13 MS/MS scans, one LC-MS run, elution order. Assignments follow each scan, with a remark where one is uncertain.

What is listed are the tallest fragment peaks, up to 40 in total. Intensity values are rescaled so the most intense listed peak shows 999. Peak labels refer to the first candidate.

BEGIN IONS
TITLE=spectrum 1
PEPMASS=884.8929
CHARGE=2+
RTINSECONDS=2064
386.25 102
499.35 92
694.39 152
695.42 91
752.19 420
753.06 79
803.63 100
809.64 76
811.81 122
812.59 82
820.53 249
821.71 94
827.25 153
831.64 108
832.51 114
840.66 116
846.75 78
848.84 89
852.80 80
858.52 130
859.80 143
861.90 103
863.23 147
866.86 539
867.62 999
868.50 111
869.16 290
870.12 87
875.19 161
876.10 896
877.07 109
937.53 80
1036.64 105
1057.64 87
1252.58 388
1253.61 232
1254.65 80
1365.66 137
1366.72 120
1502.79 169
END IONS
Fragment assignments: [(386.25, "b3-18"), (499.35, "b4-18"), (694.39, "y6"), (752.19, "y13(2+)"), (820.53, "y14(2+)"), (832.51, "b7"), (876.10, "parent-18(2+)"), (937.53, "y8"), (1036.64, "y9"), (1057.64, "b9-18"), (1252.58, "y11"), (1253.61, "y11 iso1"), (1365.66, "y12"), (1366.72, "y12 iso1"), (1502.79, "y13")]
Potential peptides:
* EHHLSEVQN(deam)MASEEK (prob. 90%)
* EHHLSEVQ(deam)NMASEEK (prob. 5%)
The site of the modification is ambiguous.
Molecular formula: C72H113N21O29S | Intensity explained: 44% | Bond coverage: 7 of 14 | Protein's organism: Mus musculus | Observed mass: 1767.771 Da

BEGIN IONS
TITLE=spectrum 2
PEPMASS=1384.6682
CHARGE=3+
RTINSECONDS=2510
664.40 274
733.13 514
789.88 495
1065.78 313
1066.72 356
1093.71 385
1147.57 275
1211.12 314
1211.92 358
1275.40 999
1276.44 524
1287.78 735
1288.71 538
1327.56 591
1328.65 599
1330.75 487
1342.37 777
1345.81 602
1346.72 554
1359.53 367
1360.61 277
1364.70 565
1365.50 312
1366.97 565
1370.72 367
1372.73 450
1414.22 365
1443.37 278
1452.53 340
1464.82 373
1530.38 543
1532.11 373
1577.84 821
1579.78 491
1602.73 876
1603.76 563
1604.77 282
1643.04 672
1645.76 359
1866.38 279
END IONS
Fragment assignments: [(664.40, "b11(2+)"), (733.13, "b12(2+)"), (1065.78, "b19(2+)"), (1093.71, "b9"), (1147.57, "b20(2+)"), (1211.12, "b21(2+)"), (1275.40, "b22(2+)"), (1287.78, "y23(2+)"), (1327.56, "b11"), (1328.65, "b11 iso1"), (1464.82, "b12"), (1577.84, "b13"), (1579.78, "b27(2+)"), (1602.73, "y14"), (1603.76, "y14 iso1"), (1645.76, "b28(2+)")]
Potential peptides:
* RPTEQQQPQPHHIPTSAPVYQQPQQQQMTSSYGGYK at M+1 (prob. 55%)
* RPTEQQQPQPHHIPTSAPVYQQ(deam)PQQQQMTSSYGGYK (prob. 10%)
* RPTEQQQPQPHHIPTSAPVYQQPQQ(deam)QQMTSSYGGYK (prob. 5%)
* RPTEQQQPQPHHIPTSAPVYQQPQ(deam)QQQMTSSYGGYK (prob. 5%)
Observed mass: 4150.983 Da (M+1 peak)

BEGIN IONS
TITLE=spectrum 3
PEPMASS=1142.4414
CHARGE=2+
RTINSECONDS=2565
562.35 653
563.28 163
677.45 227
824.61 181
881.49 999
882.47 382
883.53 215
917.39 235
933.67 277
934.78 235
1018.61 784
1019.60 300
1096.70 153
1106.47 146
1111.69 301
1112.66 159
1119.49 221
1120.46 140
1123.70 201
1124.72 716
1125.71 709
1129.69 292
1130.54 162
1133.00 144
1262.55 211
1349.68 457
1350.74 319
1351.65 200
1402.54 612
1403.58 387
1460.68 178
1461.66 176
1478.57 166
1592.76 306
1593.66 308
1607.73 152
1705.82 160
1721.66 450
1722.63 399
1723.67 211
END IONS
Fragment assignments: [(562.35, "y4"), (563.28, "y4 iso1"), (677.45, "y5"), (824.61, "y6"), (881.49, "y7"), (882.47, "y7 iso1"), (917.39, "b8-17"), (933.67, "y15(2+)"), (1018.61, "y8"), (1019.60, "y8 iso1"), (1106.47, "y18(2+)"), (1119.49, "b10-17"), (1120.46, "b10-17 iso1"), (1133.00, "parent-18(2+)"), (1262.55, "y10"), (1349.68, "y11"), (1350.74, "y11 iso1"), (1402.54, "b12"), (1403.58, "b12 iso1"), (1460.68, "y12-18"), (1478.57, "y12"), (1592.76, "y13"), (1593.66, "y13 iso1"), (1705.82, "y14"), (1721.66, "b15"), (1722.63, "b15 iso1")]
Potential peptides:
* AGC(cam)EC(cam)LNESDEHGFDNC(cam)LR at M+1 (prob. 65%)
* AGC(cam)EC(cam)LN(deam)ESDEHGFDNC(cam)LR (prob. 20%)
Observed mass: 2282.868 Da (M+1 peak)

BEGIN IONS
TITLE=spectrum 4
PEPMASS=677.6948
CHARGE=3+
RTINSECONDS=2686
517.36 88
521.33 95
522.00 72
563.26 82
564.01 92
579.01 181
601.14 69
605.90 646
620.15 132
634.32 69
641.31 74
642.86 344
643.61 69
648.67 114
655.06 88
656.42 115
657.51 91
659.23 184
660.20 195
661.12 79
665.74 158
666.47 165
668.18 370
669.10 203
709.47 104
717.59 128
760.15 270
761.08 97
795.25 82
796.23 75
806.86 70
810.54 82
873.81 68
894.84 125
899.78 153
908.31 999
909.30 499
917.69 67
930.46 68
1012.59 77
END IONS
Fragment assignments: [(517.36, "y5"), (717.59, "y7"), (899.78, "b17(2+) or y17-18(2+)"), (908.31, "y17(2+)"), (917.69, "y9")]
Potential peptides:
* SKPQDSDKLN(deam)SLSIPSVSK (prob. 40%)
* SKPQDSDKLNSLSIPSVSK at M+1 (prob. 30%)
* SKPQ(deam)DSDKLNSLSIPSVSK (prob. 25%)
Protein's organism: Mus musculus | Observed mass: 2030.063 Da

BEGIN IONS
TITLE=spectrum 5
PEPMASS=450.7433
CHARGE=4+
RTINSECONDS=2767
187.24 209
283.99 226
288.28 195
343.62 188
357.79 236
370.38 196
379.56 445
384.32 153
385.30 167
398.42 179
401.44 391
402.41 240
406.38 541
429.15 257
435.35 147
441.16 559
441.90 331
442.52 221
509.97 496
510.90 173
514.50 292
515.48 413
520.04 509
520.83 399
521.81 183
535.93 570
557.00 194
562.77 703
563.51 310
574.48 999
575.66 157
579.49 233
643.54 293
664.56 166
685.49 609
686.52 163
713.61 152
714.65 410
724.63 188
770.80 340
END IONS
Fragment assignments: [(288.28, "y2"), (398.42, "y7-18(2+)"), (401.44, "y3"), (514.50, "y4"), (579.49, "b10(2+)"), (643.54, "y5"), (713.61, "y12-18(2+)"), (714.65, "y6")]
Potential peptides:
* REAR(cit)QQGC(cam)VAELLLR (prob. 60%)
* R(cit)EARQQGC(cam)VAELLLR (prob. 15%)
* REARQQ(deam)GC(cam)VAELLLR (prob. 10%)
The site of the modification is ambiguous.
Protein's organism: Mus musculus | Observed mass: 1798.944 Da

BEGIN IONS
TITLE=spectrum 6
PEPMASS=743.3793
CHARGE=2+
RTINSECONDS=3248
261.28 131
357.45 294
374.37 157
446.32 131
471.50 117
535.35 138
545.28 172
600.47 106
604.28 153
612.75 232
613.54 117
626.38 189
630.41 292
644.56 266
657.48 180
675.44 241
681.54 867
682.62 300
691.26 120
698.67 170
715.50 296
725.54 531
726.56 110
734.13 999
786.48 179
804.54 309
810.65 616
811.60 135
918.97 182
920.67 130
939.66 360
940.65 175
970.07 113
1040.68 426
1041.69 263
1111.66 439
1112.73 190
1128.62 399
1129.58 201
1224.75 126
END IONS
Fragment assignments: [(261.28, "b2"), (357.45, "y3"), (374.37, "b3"), (471.50, "y4"), (657.48, "b6-18"), (675.44, "b6"), (681.54, "y6"), (682.62, "y6 iso1"), (734.13, "parent-18(2+)"), (786.48, "b7-18"), (804.54, "b7"), (810.65, "y7"), (811.60, "y7 iso1"), (939.66, "y8"), (940.65, "y8 iso1"), (1040.68, "y9"), (1041.69, "y9 iso1"), (1111.66, "y10"), (1112.73, "y10 iso1"), (1128.62, "b10"), (1129.58, "b10 iso1"), (1224.75, "y11")]
Potential peptides:
* MEIATEEPLNPIK at M+1 (prob. 90%)
Molecular formula: C65H109N15O22S | Intensity explained: 67% | Bond coverage: 8 of 12 | Protein's organism: Mus musculus | Observed mass: 1484.744 Da (M+1 peak)

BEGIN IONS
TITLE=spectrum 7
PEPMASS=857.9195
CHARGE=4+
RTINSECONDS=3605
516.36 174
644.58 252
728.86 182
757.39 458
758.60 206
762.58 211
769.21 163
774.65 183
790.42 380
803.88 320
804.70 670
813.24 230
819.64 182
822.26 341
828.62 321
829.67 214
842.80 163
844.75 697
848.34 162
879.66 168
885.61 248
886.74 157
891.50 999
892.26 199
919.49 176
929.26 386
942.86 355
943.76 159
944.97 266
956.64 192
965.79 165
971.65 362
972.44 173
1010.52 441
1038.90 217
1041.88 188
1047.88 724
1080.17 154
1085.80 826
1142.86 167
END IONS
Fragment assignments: [(516.36, "y4"), (644.58, "y5"), (757.39, "y6"), (828.62, "y7"), (891.50, "b26(3+)"), (942.86, "b17(2+)"), (956.64, "y8"), (1047.88, "b30(3+)"), (1142.86, "b22(2+)")]
Potential peptides:
* KAVLASMDNENM(ox)HTPDIGGQGTTSQAIQDIIR at M+1 (prob. 25%)
* KAVLASMDNEN(deam)M(ox)HTPDIGGQGTTSQAIQDIIR (prob. 20%)
* KAVLASMDN(deam)ENM(ox)HTPDIGGQGTTSQAIQDIIR (prob. 15%)
* KAVLASM(ox)DNEN(deam)MHTPDIGGQGTTSQAIQDIIR (prob. 15%)
Observed mass: 3427.649 Da (M+1 peak)

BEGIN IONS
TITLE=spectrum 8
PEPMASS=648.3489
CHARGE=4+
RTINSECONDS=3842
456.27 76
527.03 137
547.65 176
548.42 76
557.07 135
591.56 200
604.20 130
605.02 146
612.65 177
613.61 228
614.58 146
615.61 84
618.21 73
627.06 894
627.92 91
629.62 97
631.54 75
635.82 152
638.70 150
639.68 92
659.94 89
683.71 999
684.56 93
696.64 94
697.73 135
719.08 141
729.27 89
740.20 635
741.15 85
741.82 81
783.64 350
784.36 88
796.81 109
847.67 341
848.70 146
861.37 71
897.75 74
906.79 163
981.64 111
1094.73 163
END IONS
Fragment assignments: [(456.27, "y12(3+)"), (527.03, "y9(2+)"), (557.07, "b9(2+)"), (613.61, "b10(2+)"), (627.06, "y11(2+)"), (659.94, "y17(3+)"), (683.71, "y12(2+)"), (696.64, "b12-18(2+)"), (697.73, "y18(3+)"), (740.20, "y13(2+)"), (783.64, "y20(3+)"), (784.36, "y7-18"), (796.81, "y14(2+)"), (861.37, "y15(2+)")]
Potential peptides:
* EIEELKQELILAEIHN(deam)GVEQVR (prob. 70%)
* EIEELKQELILAEIHNGVEQ(deam)VR (prob. 20%)
The site of the modification is ambiguous.
Protein's organism: Mus musculus | Observed mass: 2589.366 Da

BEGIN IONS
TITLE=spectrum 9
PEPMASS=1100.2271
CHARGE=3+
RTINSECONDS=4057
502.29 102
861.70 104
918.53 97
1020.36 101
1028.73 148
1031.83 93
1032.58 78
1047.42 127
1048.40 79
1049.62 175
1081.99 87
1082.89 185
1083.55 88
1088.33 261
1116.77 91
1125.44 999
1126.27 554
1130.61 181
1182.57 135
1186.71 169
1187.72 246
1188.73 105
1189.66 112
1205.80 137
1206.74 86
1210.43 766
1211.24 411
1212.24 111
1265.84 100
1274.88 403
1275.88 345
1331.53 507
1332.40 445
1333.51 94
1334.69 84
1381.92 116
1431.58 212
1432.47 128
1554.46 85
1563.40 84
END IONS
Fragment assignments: [(1020.36, "y18(2+)"), (1032.58, "b10-17"), (1047.42, "b19(2+)"), (1049.62, "b10"), (1116.77, "y20-18(2+)"), (1125.44, "y20(2+)"), (1182.57, "y21(2+)"), (1187.72, "y11-18"), (1188.73, "y11-18 iso1"), (1205.80, "y11"), (1206.74, "y11 iso1"), (1210.43, "y22(2+)"), (1274.88, "y23(2+)"), (1331.53, "y24(2+)"), (1431.58, "y26(2+)")]
Potential peptides:
* ESGYTVLEGLPLSTQ(deam)GHHWPHGITIVTPDR (prob. 50%)
* ESGYTVLEGLPLSTQGHHWPHGITIVTPDR at M+1 (prob. 40%)
A deamidated peptide is hard to tell from a heavier isotope of the unmodified one.
Protein's organism: Mus musculus | Observed mass: 3297.659 Da

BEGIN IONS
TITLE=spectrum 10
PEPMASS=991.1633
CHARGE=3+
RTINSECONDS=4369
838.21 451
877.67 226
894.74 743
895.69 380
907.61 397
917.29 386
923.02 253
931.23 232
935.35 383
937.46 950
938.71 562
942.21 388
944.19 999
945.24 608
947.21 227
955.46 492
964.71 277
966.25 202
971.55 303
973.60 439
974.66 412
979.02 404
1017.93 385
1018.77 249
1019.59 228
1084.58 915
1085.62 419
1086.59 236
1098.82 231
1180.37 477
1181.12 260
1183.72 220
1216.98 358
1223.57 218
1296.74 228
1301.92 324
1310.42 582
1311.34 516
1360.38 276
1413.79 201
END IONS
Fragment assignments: [(838.21, "b15(2+)"), (894.74, "b16(2+)"), (917.29, "y17(2+)"), (937.46, "y8"), (944.19, "b17(2+)"), (1017.93, "b18(2+)"), (1084.58, "y9"), (1085.62, "y9 iso1"), (1098.82, "y20(2+)"), (1180.37, "y21(2+) or b21(2+)"), (1183.72, "y10"), (1296.74, "y11"), (1310.42, "y23(2+)")]
Potential peptides:
* DHVFIYFTDHGATGILVFPNDDLHVK at M+1 (prob. 40%)
Observed mass: 2970.468 Da (M+1 peak)

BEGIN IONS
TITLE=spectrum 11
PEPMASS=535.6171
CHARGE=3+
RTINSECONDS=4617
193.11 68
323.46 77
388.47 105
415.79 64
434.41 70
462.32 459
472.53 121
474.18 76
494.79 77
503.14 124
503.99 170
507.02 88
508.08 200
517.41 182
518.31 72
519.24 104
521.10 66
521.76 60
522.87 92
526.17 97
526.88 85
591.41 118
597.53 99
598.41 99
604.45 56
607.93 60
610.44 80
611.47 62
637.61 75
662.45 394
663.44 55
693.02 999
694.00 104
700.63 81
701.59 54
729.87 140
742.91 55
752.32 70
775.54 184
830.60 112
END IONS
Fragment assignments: [(193.11, "a2"), (388.47, "y7(2+)"), (415.79, "b8(2+)"), (462.32, "y4"), (472.53, "b9(2+)"), (508.08, "b10(2+)"), (517.41, "b5"), (518.31, "b5 iso1"), (591.41, "y5"), (607.93, "b12(2+)"), (662.45, "y6"), (663.44, "y6 iso1"), (693.02, "y13(2+)"), (729.87, "b14(2+)"), (775.54, "y7"), (830.60, "b8")]
Potential peptides:
* GYPQAEALLAEAMLK (prob. 90%)
Molecular formula: C72H117N17O22S | Intensity explained: 62% | Bond coverage: 8 of 14 | Protein's organism: Mus musculus | Observed mass: 1603.829 Da

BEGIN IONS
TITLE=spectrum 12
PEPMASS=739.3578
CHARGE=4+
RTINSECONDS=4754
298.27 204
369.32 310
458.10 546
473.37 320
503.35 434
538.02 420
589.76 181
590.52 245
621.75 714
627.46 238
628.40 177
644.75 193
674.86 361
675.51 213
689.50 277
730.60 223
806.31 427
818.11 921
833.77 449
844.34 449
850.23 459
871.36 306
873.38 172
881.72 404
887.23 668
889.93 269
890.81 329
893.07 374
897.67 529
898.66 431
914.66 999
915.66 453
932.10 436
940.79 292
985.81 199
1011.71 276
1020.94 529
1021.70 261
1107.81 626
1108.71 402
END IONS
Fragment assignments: [(503.35, "y5"), (538.02, "y10(2+)"), (644.75, "y12(2+)"), (730.60, "y7"), (833.77, "b13(2+)"), (871.36, "b6"), (889.93, "b14(2+)"), (893.07, "y23(3+)"), (914.66, "y9"), (915.66, "y9 iso1"), (940.79, "b15(2+)"), (1011.71, "b16-18(2+)"), (1020.94, "b16(2+)")]
Potential peptides:
* NYEFMWNPHLGYILTC(cam)PSNLGTGLR at M+1 (prob. 65%)
* NYEFMWN(deam)PHLGYILTC(cam)PSNLGTGLR (prob. 15%)
Observed mass: 2953.402 Da (M+1 peak)

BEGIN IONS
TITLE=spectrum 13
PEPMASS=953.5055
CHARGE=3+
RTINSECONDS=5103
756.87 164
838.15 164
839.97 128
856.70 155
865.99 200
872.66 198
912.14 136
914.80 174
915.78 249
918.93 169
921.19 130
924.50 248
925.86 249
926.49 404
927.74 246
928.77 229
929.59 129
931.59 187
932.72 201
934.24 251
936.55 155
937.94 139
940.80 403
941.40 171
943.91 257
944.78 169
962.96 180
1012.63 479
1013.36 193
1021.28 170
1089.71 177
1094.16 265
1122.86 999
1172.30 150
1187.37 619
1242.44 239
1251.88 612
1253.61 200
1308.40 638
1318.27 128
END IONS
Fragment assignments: [(756.87, "y14(2+)"), (872.66, "y24(3+)"), (962.96, "y18(2+)"), (1012.63, "y19(2+)"), (1089.71, "b19-18(2+)"), (1094.16, "y20(2+)"), (1122.86, "y21(2+)"), (1187.37, "y22(2+)"), (1251.88, "y23(2+)"), (1253.61, "y12"), (1308.40, "y24(2+)")]
Potential peptides:
* QLIEEGYVGELLVC(cam)EVQVHSGSLLGK at M+2 (prob. 90%)
Molecular formula: C126H206N32O41S | Intensity explained: 44% | Bond coverage: 9 of 25 | Protein's organism: Mus musculus | Observed mass: 2857.495 Da (M+2 peak)

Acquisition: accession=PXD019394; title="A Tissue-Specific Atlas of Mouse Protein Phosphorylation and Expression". Species: Mus musculus. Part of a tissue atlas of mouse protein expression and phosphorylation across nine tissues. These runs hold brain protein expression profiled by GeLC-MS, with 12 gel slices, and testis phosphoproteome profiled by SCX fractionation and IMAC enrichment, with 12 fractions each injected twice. The sample: run type: fraction series; material: brain; extract: whole proteome, in-gel tryptic digest; fraction: 9. Proteins were cut into peptides with trypsin. Instrument used: LTQ Orbitrap. Fragmentation used: CID. The fragment scans are low resolution (about ±0.5 m/z).